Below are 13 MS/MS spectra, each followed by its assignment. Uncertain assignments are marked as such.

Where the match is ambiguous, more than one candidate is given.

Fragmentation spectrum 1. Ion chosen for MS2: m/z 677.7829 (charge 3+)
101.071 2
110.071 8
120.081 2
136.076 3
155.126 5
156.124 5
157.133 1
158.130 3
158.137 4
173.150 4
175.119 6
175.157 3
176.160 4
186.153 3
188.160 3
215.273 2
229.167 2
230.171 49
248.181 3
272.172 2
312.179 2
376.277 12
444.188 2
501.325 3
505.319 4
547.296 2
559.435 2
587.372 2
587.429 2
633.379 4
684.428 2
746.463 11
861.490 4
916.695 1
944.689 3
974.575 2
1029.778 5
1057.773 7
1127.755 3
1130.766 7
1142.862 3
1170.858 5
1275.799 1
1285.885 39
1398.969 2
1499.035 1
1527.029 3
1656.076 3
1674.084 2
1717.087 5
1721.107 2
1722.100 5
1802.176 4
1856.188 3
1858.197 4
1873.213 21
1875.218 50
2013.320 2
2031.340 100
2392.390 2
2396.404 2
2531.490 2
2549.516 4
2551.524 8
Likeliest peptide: [TMT6plex]-K[TMT6plex]K[TMT6plex]LIDIQEK[TMT6plex] 99%
Fragment annotation: precursor = 2031.340; whole tag = 230.171; b5 = 1285.885; y1 = 376.277; y4 = 746.463; b3 = 1057.773; a3 = 1029.778; b4 = 1170.858; y2 = 505.319; y5 = 861.490; y3 = 633.379; b2 = 944.689; a4 = 1142.862; b8 = 1656.076; b7 = 1527.029; b1 = 587.429; imm. Q = 101.071; a1 = 559.435; y6 = 974.575; b6 = 1398.969; a2 = 916.695; a7 = 1499.035

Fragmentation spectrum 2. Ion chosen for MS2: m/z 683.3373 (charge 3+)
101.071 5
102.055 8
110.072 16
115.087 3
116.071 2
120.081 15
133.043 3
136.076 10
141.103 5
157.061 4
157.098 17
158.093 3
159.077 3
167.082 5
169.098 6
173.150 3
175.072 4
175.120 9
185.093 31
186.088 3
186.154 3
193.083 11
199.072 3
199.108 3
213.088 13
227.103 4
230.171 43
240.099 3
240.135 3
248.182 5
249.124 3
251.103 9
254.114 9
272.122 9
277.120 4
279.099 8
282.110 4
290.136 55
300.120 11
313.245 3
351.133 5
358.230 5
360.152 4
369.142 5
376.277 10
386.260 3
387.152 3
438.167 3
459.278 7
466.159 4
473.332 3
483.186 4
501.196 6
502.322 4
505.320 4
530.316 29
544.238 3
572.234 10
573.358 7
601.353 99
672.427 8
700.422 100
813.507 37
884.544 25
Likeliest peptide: [TMT6plex]-GATAAVLAPDSSNASSEPSS 90%
Fragment annotation: b6 = 700.422; b5 = 601.353; y3 = 290.136; whole tag = 230.171; b7 = 813.507; int PS = 185.093; b4 = 530.316; b8 = 884.544; int PS-CO = 157.098; int PD = 213.088; int PDS = 300.120; y2 = 193.083; int PDSSNA = 572.234; y3-H2O = 272.122; imm. E = 102.055; a6 = 672.427; a5 = 573.358; b3 = 459.278; int AP = 169.098; int PDSSN = 501.196; int AP-CO = 141.103; b2 = 358.230; int PS-H2O = 167.082; y2-H2O = 175.072; int PDS-H2O = 282.110; int SSNA = 360.152; a4 = 502.322; int EP = 227.103; int NA = 186.088; int EP-CO = 199.108; int NA-CO = 158.093; int AS = 159.077; int PDSS = 387.152

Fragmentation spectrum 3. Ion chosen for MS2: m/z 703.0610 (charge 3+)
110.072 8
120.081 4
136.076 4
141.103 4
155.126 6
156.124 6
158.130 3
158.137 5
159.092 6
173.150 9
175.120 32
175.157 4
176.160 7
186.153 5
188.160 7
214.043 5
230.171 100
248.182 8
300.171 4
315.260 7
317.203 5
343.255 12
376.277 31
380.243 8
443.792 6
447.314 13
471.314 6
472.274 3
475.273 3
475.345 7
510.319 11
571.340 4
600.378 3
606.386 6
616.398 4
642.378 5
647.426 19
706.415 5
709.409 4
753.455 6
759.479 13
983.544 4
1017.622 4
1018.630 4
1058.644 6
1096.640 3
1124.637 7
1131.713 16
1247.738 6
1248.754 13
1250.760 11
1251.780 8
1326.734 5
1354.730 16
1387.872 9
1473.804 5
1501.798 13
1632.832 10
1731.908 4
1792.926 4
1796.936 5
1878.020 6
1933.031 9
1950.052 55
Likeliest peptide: [TMT6plex]-SGTYK[TMT6plex]ETEFMVK[TMT6plex] 99%
Fragment annotation: whole tag = 230.171; y1 = 376.277; b8 = 1354.730; b9 = 1501.798; b10 = 1632.832; y2 = 475.345; b6 = 1124.637; y4 = 753.455; y3 = 606.386; a9 = 1473.804; b1 = 317.203; a8 = 1326.734; imm. F = 120.081; b11 = 1731.908; imm. Y = 136.076; y6 = 983.544; b3 = 475.273; a6 = 1096.640

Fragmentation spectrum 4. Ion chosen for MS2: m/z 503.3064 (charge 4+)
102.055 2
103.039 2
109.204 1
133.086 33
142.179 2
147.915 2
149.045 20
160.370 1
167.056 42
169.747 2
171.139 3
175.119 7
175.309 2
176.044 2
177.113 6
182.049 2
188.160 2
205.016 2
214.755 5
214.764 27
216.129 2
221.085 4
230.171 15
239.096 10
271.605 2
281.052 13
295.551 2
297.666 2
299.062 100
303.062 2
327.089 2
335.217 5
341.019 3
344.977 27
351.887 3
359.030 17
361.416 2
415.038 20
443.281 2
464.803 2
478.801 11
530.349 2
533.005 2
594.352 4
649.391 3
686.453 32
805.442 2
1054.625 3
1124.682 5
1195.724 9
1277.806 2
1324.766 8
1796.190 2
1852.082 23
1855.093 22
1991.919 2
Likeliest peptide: [TMT6plex]-SGPK[TMT6plex]GAPAAEPGK[TMT6plex]R 90%
Fragment annotation: y4 = 686.453; whole tag = 230.171; b6^2+ = 478.801; b9 = 1195.724; b10 = 1324.766; y1 = 175.119; y4-NH3^2+ = 335.217; b8 = 1124.682; y8 = 1054.625; imm. E = 102.055; b5^2+ = 443.281

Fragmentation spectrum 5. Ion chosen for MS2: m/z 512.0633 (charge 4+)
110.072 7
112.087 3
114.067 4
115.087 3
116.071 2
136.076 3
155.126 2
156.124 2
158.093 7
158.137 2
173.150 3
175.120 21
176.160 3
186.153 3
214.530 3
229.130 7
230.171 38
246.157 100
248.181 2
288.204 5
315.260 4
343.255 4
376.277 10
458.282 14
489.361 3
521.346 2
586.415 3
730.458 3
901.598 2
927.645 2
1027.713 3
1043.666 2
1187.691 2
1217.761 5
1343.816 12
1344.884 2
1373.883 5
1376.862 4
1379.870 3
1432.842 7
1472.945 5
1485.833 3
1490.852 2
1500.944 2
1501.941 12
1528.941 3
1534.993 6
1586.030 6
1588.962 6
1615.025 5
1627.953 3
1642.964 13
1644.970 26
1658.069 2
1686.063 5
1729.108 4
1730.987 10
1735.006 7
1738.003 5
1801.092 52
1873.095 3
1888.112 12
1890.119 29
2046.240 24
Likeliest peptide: [TMT6plex]-IDAK[TMT6plex]K[TMT6plex]EQLADAR 90%
Fragment annotation: y2 = 246.157; whole tag = 230.171; y1 = 175.120; b2 = 458.282; y1-NH3 = 158.093; y2-NH3 = 229.130; a7 = 1472.945; b1 = 343.255; a1 = 315.260; imm. R-NH3 = 112.087; b7 = 1500.944

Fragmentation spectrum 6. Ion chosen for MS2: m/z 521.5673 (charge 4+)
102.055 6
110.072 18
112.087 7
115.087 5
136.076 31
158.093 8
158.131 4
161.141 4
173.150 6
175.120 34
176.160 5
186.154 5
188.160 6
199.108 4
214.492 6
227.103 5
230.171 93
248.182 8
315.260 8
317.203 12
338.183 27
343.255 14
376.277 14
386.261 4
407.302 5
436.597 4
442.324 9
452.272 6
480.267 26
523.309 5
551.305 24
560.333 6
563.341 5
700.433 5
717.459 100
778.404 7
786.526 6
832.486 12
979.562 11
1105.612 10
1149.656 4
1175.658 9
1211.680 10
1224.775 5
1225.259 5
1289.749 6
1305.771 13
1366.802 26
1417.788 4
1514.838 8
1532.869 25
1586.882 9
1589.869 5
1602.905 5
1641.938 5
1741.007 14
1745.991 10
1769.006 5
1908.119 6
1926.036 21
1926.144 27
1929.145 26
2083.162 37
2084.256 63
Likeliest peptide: [TMT6plex]-IVTSTYK[TMT6plex]DGK[TMT6plex]GAR 90%
Fragment annotation: y5 = 717.459; whole tag = 230.171; y1 = 175.120; imm. Y = 136.076; b8 = 1366.802; b1 = 343.255; y12 = 1741.007; y6 = 832.486; b2 = 442.324; y1-NH3 = 158.093; a1 = 315.260; imm. R-NH3 = 112.087; y5-NH3 = 700.433; y11 = 1641.938

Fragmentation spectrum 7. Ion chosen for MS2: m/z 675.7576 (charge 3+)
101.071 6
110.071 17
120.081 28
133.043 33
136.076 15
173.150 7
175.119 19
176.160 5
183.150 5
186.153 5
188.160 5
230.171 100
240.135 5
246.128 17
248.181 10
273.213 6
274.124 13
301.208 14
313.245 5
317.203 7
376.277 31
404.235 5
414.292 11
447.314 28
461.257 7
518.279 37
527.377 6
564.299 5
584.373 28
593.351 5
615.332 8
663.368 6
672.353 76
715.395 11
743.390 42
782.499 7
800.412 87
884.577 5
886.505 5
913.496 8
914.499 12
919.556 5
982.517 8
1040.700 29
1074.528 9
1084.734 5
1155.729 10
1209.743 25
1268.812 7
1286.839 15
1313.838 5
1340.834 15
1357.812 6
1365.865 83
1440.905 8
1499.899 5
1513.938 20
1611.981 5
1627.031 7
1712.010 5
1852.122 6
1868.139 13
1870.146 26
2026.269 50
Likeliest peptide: [TMT6plex]-ALLAQK[TMT6plex]QEVLGQLR 90%
Fragment annotation: whole tag = 230.171; y1 = 175.119; b8 = 1340.834; b1 = 301.208; b2 = 414.292; imm. Q = 101.071; a1 = 273.213; b3 = 527.377; y12 = 1611.981

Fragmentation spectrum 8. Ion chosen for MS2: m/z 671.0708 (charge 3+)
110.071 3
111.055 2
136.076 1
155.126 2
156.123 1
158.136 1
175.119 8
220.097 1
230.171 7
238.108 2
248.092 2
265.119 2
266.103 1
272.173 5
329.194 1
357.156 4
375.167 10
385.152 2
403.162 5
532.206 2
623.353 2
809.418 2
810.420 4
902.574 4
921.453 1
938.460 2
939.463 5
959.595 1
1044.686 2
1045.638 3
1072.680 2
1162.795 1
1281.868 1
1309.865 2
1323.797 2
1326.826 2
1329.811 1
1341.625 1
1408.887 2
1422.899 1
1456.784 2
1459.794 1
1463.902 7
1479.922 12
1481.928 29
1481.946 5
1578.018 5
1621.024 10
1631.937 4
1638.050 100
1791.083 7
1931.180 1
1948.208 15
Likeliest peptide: [TMT6plex]-LK[TMT6plex]SDGIPM[Oxidation]YK[TMT6plex]R 90%
Fragment annotation: y1 = 175.119; whole tag = 230.171; b4 = 902.574; y7-CH4SO = 1045.638; b6 = 1072.680; a6 = 1044.686; b5 = 959.595; imm. Y = 136.076

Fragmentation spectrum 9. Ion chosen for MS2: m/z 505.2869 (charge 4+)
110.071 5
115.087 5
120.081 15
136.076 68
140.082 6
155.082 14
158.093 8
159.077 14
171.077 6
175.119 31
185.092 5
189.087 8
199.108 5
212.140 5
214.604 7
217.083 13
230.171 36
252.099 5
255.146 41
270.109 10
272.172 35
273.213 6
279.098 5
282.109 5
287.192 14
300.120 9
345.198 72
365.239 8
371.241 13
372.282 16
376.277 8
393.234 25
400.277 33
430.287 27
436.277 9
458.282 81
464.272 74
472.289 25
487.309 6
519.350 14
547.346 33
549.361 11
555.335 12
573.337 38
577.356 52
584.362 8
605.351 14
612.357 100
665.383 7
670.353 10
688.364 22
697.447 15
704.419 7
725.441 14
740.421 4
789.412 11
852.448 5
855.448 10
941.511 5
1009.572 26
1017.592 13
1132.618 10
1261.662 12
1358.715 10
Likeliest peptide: [TMT6plex]-GLFLPEDENLREK[TMT6plex] 90%
Fragment annotation: whole tag = 230.171; b3 = 547.346; b2 = 400.277; precursor^2+ = 1009.572; a2 = 372.282; imm. F = 120.081; b1 = 287.192; a3 = 519.350; y6 = 1017.592; y8 = 1261.662; y9 = 1358.715; y7 = 1132.618; y1 = 376.277; y2-H2O = 487.309

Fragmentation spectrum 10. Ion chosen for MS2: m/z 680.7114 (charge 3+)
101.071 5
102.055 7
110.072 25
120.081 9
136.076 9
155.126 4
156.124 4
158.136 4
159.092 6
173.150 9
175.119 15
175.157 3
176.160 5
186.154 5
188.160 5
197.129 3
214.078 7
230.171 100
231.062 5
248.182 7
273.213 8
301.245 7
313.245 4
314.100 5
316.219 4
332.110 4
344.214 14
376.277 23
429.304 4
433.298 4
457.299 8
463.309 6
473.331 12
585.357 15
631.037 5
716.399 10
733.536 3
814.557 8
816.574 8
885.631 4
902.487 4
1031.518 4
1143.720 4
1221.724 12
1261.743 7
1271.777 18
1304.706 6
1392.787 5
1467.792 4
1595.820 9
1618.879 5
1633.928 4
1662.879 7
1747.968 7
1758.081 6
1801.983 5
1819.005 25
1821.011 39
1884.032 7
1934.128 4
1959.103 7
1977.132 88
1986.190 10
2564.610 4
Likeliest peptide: [TMT6plex]-NLQMWEEM[Oxidation]K[TMT6plex]K[TMT6plex] 90%
Fragment annotation: whole tag = 230.171; y1 = 376.277; b3 = 585.357; b1 = 344.214; b4 = 716.399; y3-CH4SO = 816.574; b2 = 457.299; imm. E = 102.055; imm. W = 159.092; imm. Q = 101.071; b5 = 902.487; b6 = 1031.518; a2 = 429.304; a1 = 316.219; y2 = 733.536

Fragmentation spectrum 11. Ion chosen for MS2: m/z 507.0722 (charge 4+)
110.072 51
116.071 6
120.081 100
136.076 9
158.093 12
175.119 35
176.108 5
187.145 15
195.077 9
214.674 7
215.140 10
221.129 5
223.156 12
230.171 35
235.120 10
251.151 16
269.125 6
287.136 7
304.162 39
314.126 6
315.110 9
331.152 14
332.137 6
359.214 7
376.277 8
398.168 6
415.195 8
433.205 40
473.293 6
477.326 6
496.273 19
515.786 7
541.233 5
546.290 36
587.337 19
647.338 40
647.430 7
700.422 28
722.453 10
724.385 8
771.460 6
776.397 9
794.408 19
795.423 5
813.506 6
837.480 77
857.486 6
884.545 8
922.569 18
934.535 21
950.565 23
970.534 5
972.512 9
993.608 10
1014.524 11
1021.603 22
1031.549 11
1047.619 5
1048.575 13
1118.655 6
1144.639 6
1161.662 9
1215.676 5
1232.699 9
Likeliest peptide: [TMT6plex]-EHVEAIK[TMT6plex]IGLTK[TMT6plex] 90%
Fragment annotation: imm. H = 110.072; whole tag = 230.171; b2 = 496.273; y1 = 376.277; b4 = 724.385; b1 = 359.214; y4 = 647.430; y2 = 477.326; b5 = 795.423

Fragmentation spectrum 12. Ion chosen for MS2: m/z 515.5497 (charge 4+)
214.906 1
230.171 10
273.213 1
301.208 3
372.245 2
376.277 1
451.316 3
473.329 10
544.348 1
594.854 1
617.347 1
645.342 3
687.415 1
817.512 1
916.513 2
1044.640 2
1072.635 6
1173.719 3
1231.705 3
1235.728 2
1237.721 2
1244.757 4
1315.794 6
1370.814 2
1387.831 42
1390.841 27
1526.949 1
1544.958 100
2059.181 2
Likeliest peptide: [TMT6plex]-K[TMT6plex]PSDGSPDTK[TMT6plex]PSR 60% / [TMT6plex]-AALPAHSFVC[Carbamidomethyl]SLSLK[TMT6plex] 5% / another sequence or form 35%
Fragment annotation for the first candidate: whole tag = 230.171; precursor = 2059.181; y5 = 817.512

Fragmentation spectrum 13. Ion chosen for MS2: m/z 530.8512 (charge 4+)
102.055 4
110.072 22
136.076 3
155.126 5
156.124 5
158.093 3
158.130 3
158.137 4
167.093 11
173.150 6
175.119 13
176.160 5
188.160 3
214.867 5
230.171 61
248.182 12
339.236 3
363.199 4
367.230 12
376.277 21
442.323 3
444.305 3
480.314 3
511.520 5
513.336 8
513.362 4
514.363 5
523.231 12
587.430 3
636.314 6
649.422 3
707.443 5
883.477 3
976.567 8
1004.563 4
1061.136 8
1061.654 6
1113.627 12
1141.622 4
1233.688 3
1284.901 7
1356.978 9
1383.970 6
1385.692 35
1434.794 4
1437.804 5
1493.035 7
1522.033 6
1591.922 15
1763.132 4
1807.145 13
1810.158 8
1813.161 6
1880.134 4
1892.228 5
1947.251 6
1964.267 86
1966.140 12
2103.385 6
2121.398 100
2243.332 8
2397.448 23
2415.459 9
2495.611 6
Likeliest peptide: [TMT6plex]-K[TMT6plex]AVLK[TMT6plex]GVHSHK[TMT6plex] 90%
Fragment annotation: whole tag = 230.171; imm. H = 110.072; y1 = 376.277; y2 = 513.336; b6 = 1284.901; b7 = 1383.970; b1 = 587.430

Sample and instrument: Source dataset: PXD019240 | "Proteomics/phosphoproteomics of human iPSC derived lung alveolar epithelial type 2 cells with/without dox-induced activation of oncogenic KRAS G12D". Sample organism: Homo sapiens. Proteins were proteolysed with trypsin. Data were collected on Q Exactive HF-X. Multiply charged fragments may be listed at their singly charged m/z, since the data were charge-deconvoluted.